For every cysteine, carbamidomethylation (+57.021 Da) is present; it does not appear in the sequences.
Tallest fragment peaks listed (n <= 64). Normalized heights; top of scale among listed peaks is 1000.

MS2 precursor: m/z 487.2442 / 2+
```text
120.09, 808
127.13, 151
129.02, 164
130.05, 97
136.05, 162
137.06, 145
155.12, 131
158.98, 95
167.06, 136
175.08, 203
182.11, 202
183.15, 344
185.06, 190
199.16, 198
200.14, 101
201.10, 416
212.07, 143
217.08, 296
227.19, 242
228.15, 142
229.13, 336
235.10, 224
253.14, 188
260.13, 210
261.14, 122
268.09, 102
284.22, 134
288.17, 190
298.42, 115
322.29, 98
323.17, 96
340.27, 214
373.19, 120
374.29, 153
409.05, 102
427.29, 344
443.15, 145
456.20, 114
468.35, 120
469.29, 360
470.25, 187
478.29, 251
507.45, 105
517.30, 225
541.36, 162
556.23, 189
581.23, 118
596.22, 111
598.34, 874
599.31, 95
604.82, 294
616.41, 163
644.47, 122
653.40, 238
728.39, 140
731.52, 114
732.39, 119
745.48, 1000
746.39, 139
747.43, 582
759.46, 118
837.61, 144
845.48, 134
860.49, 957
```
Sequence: LDFGNSQGK(+8.01)
Probability correct: 0.99
Modified residues: a heavy SILAC label on K9; Elemental formula: C35[13C]6H64N10[15N]2O15; Calculated mass: 972.4756 Da; Intensity explained: 42%; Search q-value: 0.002; Protein: Gamma-glutamylcyclotransferase (GGCT, O75223); Precursor neutral mass: 972.474 Da
Fragment assignments: 120.09 -> imm F, 155.12 -> y1+, 201.10 -> a2+, 229.13 -> b2+, 322.29 -> y3-H2O+, 340.27 -> y3+, 427.29 -> y4+, 478.29 -> p-H2O++, 541.36 -> y5+, 598.34 -> y6+, 599.31 -> y6+ isotope, 616.41 -> b6-H2O+, 728.39 -> y7-NH3+, 745.48 -> y7+, 746.39 -> y7+ isotope, 860.49 -> y8+

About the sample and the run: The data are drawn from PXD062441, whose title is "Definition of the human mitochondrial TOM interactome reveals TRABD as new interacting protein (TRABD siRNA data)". The material is from Homo sapiens. Conditions of this sample: strain: HEK293 Flp-In T-REx; material: whole cell lysate; medium: SILAC DMEM high glucose with 10% dialyzed FBS; time: 72 h after siRNA transfection; silac mix: TRABD siRNA versus non-targeting siRNA. Enzyme used for proteolysis: trypsin. The fragmentation method was HCD, and the measurements were made on Orbitrap Ascend. Fragments were measured at unit resolution, so match them within 0.5 m/z.